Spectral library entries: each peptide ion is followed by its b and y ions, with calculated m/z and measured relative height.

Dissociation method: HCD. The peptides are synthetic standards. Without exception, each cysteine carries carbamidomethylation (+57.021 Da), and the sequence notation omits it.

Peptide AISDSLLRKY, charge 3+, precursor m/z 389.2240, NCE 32
182.081;150 [y1]
185.128;160 [b2]
290.184;30 [y4^2]
310.176;140 [y2]
346.726;90 [y5^2]
390.242;400 [y6^2]
447.756;180 [y7^2]
466.277;340 [y3]
491.272;370 [y8^2]
579.361;999 [y4]
692.445;400 [y5]
779.477;859 [y6]
894.504;190 [y7]
981.536;140 [y8]

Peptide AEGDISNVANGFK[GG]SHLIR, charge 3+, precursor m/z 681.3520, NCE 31
175.119;280 [y1]
201.087;549 [b2]
258.108;130 [b3]
288.203;110 [y2]
373.135;290 [b4]
401.287;110 [y3]
486.219;60 [b5]
536.307;170 [y8^2]
538.346;90 [y4]
573.251;40 [b6]
593.328;180 [y9^2]
625.378;290 [y5]
628.847;529 [y10^2]
678.381;240 [y11^2]
735.402;300 [y12^2]
778.918;999 [y13^2]
835.460;300 [y14^2]
867.516;140 [y6]
892.974;90 [y15^2]
921.484;959 [y16^2]
1071.606;260 [y8]
1185.649;230 [y9]
1256.686;240 [y10]

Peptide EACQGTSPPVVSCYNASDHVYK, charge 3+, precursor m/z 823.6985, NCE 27
147.113;20 [y1]
201.087;30 [b2]
310.176;70 [y2]
361.118;110 [b3]
489.176;30 [b4]
546.303;50 [y4]
628.772;40 [y10^2]
661.330;20 [y5]
672.288;60 [y11^2]
721.822;60 [y12^2]
734.277;30 [b7]
748.362;60 [y6]
819.400;60 [y7]
819.883;70 [y14^2]
868.409;999 [y15^2]
911.925;230 [y16^2]
933.442;90 [y8]
962.449;40 [y17^2]
990.960;230 [y18^2]
1054.989;50 [y19^2]
1096.506;80 [y9]
1256.536;70 [y10]
1343.568;220 [y11]
1442.637;90 [y12]
1638.758;60 [y14]
1735.811;20 [y15]

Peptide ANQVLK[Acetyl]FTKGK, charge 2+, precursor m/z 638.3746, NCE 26
147.113;50 [y1]
186.087;170 [b2]
204.134;290 [y2]
314.146;569 [b3]
332.229;150 [y3]
413.214;280 [b4]
432.271;30 [y7^2]
433.277;170 [y4]
481.805;10 [y8^2]
526.298;100 [b5]
545.835;390 [y9^2]
580.345;350 [y5]
602.856;270 [y10^2]
696.404;110 [b6]
750.451;480 [y6]
843.472;60 [b7]
863.535;999 [y7]
944.520;60 [b8]
962.603;549 [y8]
1072.615;50 [b9]
1090.662;160 [y9]
1129.636;50 [b10]

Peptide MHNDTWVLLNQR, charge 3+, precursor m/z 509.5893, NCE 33
175.119;100 [y1]
265.656;30 [y4^2]
269.107;140 [b2]
303.178;60 [y2]
322.198;40 [y5^2]
383.150;50 [b3]
393.155;50 [b6^2]
417.220;519 [y3]
442.690;10 [b7^2]
498.177;80 [b4]
530.305;819 [y4]
599.224;200 [b5]
643.389;999 [y5]
742.457;200 [y6]
785.304;290 [b6]
884.372;150 [b7]
997.456;30 [b8]

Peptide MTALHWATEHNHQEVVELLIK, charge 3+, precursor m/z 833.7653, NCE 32
147.113;769 [y1]
233.095;180 [b2]
260.197;649 [y2]
304.133;410 [b3]
373.281;240 [y3]
417.217;90 [b4]
486.365;220 [y4]
554.276;440 [b5]
589.774;60 [b10^2]
604.356;150 [y10^2]
615.408;110 [y5]
646.796;110 [b11^2]
661.377;90 [y11^2]
714.476;110 [y6]
715.325;160 [b12^2]
729.907;100 [y12^2]
740.355;250 [b6]
779.354;230 [b13^2]
794.428;40 [y13^2]
811.392;150 [b7]
813.544;90 [y7]
843.876;589 [b14^2]
880.471;260 [y15^2]
893.410;549 [b15^2]
912.440;180 [b8]
942.944;410 [b16^2]
973.510;460 [y16^2]
1007.465;999 [b17^2]
1041.482;150 [b9]
1042.040;280 [y17^2]
1064.007;310 [b18^2]
1070.646;160 [y9]
1098.582;40 [y18^2]
1120.549;70 [b19^2]
1134.100;50 [y19^2]
1178.541;60 [b10]
1184.624;20 [y20^2]
1207.704;90 [y10]
1292.584;90 [b11]
1321.747;50 [y11]
1429.643;40 [b12]
1458.806;30 [y12]
1557.702;20 [b13]

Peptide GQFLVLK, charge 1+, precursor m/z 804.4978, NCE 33
147.113;120 [y1]
186.087;400 [b2]
260.197;200 [y2]
333.156;999 [b3]
359.265;290 [y3]
446.240;549 [b4]
472.349;150 [y4]
545.308;310 [b5]
619.418;100 [y5]
658.392;50 [b6]

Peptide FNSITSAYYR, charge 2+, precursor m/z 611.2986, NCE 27
175.119;30 [y1]
262.119;400 [b2]
338.182;40 [y2]
349.151;210 [b3]
462.235;20 [b4]
501.246;80 [y3]
563.282;20 [b5]
572.283;100 [y4]
659.315;290 [y5]
760.362;999 [y6]
873.446;220 [y7]
960.479;599 [y8]
1074.521;70 [y9]

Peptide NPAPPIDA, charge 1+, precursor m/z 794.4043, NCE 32
212.103;120 [b2]
283.140;40 [b3]
380.193;20 [b4]
415.219;130 [y4]
512.271;999 [y5]
583.309;10 [y6]

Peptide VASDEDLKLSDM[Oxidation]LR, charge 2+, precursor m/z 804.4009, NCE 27
435.238;500 [y3]
617.241;500 [b6]
618.319;250 [y10^2]
637.297;749 [y5]
719.348;999 [y12^2]
750.381;999 [y6]
754.867;500 [y13^2]
878.476;500 [y7]
971.504;250 [b9]
991.560;250 [y8]
1173.563;250 [b11]

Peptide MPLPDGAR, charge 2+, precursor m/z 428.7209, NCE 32
175.119;70 [y1]
229.101;80 [b2]
258.132;150 [y5^2]
303.178;420 [y3]
314.674;20 [y6^2]
342.185;250 [b3]
363.201;40 [y7^2]
418.204;60 [y4]
515.257;999 [y5]
628.341;210 [y6]
725.394;360 [y7]

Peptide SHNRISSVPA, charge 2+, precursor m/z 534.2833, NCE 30
187.108;999 [y2]
225.098;40 [b2]
286.176;10 [y3]
348.183;20 [b6^2]
391.699;130 [b7^2]
441.233;100 [b8^2]
489.759;30 [b9^2]
608.326;10 [b5]
782.390;70 [b7]
843.468;40 [y8]
881.459;609 [b8]

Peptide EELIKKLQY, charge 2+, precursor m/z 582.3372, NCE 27
182.081;170 [y1]
259.092;829 [b2]
310.140;140 [y2]
372.177;509 [b3]
396.753;100 [y6^2]
423.224;60 [y3]
453.295;849 [y7^2]
485.261;120 [b4]
491.800;430 [b8^2]
517.816;340 [y8^2]
551.319;370 [y4]
679.414;999 [y5]
741.451;70 [b6]
792.498;599 [y6]
854.535;170 [b7]
905.582;480 [y7]
982.593;60 [b8]
1034.625;40 [y8]

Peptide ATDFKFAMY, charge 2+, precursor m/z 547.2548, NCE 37
173.092;230 [b2]
182.081;999 [y1]
288.119;130 [b3]
313.122;130 [y2]
330.165;30 [y5^2]
391.198;60 [b7^2]
435.187;50 [b4]
531.227;20 [y4]
563.282;30 [b5]
659.322;120 [y5]
710.351;160 [b6]
781.388;150 [b7]
806.391;50 [y6]
912.428;20 [b8]
921.417;30 [y7]